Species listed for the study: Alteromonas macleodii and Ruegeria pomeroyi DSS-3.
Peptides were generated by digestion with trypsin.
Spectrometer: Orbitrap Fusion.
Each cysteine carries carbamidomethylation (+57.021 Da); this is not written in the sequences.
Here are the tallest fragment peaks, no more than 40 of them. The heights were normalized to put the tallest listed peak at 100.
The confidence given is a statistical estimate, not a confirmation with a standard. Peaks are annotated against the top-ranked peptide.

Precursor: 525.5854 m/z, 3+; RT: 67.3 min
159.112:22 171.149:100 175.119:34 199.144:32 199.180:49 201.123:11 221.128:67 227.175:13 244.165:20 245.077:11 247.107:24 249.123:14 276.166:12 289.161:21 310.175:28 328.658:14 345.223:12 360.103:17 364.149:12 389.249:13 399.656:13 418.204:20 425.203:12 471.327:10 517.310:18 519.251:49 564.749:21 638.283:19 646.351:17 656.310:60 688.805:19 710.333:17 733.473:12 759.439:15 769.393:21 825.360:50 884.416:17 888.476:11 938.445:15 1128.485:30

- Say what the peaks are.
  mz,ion
171.15,a2+
175.12,y1+
199.14,b2+
201.12,internal VT
221.13,internal TF-CO
245.08,internal DE
249.12,internal TF
289.16,y3+
328.66,y6++
360.10,internal DED
364.15,internal TFD
418.20,y4+
519.25,y5+
564.75,y10++
638.28,y11++
656.31,y6+
688.81,y12++
769.39,y7+
884.42,y8+
1128.49,y10+

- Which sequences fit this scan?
  VVTFDEDIHTEGGR (0.99)
Apparently also in the isolation window: QYEEHELEQITR (3+), giving y2+ 276.17, y3+ 389.25, y4+ 517.31, y5+ 646.35, y6+ 759.44, y7+ 888.48